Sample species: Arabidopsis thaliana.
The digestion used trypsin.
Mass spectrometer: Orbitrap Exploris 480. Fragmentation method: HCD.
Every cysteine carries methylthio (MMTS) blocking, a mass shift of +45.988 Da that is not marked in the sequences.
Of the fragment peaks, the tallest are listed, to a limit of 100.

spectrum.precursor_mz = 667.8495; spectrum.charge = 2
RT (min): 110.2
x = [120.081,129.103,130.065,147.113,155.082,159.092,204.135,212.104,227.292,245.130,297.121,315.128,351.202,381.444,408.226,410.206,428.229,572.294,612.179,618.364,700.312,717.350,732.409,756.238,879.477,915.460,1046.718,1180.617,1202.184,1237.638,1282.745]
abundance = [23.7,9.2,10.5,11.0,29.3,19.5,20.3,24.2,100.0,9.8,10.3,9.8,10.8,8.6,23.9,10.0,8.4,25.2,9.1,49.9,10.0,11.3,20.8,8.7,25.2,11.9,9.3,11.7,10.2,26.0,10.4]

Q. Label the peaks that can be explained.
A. 147.113 [y1 +K] | 204.135 [y2 +G] | 351.202 [y3 +F] | 408.226 [y4 +G] | 618.364 [y6 +PL] | 732.409 [y7 +N] | 879.477 [y8 +F] | 1180.617 [y11 +GPF] | 1237.638 [y12 +G] | 155.082 [b2 +PG] | 212.104 [b3 +G] | 129.103 [y1-H2O] | 700.312 [b7-NH3] | 245.130 [PF internal] | 120.081 [F immonium]

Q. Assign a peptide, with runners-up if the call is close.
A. PGGPFFNPLGFGK (99%)